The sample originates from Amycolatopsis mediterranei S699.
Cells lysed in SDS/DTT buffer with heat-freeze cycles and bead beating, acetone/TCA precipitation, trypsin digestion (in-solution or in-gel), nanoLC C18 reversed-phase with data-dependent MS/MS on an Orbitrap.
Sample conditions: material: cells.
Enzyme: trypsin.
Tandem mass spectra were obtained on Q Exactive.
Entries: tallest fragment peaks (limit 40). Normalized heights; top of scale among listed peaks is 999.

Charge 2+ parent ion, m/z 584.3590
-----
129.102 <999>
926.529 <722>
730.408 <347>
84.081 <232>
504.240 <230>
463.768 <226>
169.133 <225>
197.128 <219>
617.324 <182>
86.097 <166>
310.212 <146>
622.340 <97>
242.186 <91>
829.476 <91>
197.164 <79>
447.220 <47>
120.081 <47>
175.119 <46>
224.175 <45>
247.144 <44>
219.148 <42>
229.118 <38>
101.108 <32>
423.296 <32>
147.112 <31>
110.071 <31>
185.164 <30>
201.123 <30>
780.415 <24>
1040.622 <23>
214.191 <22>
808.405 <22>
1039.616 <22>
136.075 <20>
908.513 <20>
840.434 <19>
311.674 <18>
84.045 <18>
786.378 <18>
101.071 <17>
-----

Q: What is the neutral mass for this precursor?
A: A neutral mass of 1166.703 Da follows from (m/z − 1.00728) × 2.

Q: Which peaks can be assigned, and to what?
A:
147.112	y1 +K
447.220	y5
504.240	y6 +G
617.324	y7 +I
730.408	y8 +L
829.476	y9 +V
926.529	y10 +P
463.768	y10(2+)
1039.616	y11 +I
242.186	b2 +KI
129.102	y1-18
908.513	y10-18
224.175	b2-18
101.108	a1
214.191	a2
169.133	PV-28 internal
197.128	PV internal
310.212	IPV internal
423.296	IPVL internal
84.045	E-18 immonium
84.081	K-17 immonium
86.097	L/I immonium
1040.622	y11 iso1

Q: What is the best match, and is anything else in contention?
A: {"KIPVLIGGGGEK": "99%"}

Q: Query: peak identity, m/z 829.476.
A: At m/z 829.476: y9, corresponding to the last 9 residues (VLIGGGGEK), charge 1+.

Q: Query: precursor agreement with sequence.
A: We calculate m/z 584.3584, so the error is +1.0 ppm.

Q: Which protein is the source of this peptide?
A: Luciferase-like domain-containing protein (RAM_11815, A0A9R0NUG8), residues 154 to 165.

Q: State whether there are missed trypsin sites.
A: missed=1; after K1.